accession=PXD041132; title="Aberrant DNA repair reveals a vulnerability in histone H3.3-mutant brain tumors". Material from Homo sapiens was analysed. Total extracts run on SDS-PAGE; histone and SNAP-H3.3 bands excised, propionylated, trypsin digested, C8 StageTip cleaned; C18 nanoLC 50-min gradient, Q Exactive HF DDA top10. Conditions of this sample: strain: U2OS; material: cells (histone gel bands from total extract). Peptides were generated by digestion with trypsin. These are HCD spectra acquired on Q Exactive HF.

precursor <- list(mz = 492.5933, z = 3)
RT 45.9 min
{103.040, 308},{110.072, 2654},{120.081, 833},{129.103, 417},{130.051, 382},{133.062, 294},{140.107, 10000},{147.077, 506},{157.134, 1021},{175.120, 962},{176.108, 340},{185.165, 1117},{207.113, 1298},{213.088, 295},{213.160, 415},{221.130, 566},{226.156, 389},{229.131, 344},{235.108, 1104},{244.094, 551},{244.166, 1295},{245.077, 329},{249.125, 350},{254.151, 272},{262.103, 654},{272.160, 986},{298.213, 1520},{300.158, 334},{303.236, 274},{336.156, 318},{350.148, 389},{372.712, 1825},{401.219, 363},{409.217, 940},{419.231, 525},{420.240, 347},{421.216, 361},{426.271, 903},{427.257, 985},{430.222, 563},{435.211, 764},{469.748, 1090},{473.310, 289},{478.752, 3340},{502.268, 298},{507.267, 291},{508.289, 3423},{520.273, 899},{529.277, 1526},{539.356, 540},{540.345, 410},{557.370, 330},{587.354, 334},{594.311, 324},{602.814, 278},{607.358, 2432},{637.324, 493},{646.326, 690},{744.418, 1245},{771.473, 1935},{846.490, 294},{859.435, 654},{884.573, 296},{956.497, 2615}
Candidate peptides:
* K(prop)SFTPDHVVYAR: leaning
* (prop)-KSFTPDHVVYAR: doubtful
The doubt is over which residue is modified.
Taxon: Homo sapiens | Precursor neutral mass: 1474.758 Da
Marked peaks (best match): 110.07 imm H; 120.08 imm F; 157.13 a1; 175.12 y1; 207.11 internal SF-CO; 213.09 internal PD; 221.13 internal FT-CO; 229.13 y2-NH3; 235.11 internal SF; 244.17 a2; 249.13 internal FT; 254.15 b2-H2O; 272.16 b2; 336.16 internal SFT; 350.15 internal PDH; 372.71 y6++; 401.22 b3-H2O; 409.22 y3; 419.23 b3; 421.22 y7-H2O++; 430.22 y7++; 435.21 b7++; 469.75 y8-H2O++; 478.75 y8++; 502.27 b4-H2O; 508.29 y4; 520.27 b4; 529.28 y9++; 602.81 y10++; 607.36 y5; 637.32 y11-H2O++; 646.33 y11++; 744.42 y6; 859.44 y7; 956.50 y8